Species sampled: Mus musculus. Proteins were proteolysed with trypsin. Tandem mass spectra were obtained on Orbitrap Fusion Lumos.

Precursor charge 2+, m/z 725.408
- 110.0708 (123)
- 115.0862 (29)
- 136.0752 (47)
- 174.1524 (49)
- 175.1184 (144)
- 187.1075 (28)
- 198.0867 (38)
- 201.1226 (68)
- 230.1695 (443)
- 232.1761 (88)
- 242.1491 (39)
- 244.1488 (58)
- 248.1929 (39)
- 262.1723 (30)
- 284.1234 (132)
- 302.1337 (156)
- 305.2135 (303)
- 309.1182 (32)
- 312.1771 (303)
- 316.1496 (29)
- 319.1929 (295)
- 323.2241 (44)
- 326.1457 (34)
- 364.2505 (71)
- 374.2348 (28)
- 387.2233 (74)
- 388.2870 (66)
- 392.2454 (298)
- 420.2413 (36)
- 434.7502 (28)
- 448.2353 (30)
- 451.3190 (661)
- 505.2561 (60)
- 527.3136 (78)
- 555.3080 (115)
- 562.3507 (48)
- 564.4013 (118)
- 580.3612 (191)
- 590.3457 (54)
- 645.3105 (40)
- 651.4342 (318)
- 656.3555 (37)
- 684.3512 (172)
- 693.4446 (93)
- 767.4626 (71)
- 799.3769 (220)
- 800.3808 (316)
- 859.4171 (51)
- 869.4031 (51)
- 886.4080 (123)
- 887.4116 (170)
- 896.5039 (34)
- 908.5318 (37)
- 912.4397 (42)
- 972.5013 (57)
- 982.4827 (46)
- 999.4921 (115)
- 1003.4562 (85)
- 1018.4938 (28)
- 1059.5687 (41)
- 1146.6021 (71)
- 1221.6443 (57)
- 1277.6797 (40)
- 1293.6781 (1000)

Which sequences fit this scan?
1. (tmtpro)-SYEDSIK(tmtpro) 99%

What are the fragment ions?
136.0752: imm Y
305.2135: cleaved tag
316.1496: DSI internal
364.2505: a1
392.2454: b1
451.3190: y1
527.3136: a2
555.3080: b2
564.4013: y2
651.4342: y3
656.3555: a3
684.3512: b3
799.3769: b4
886.4080: b5
999.4921: b6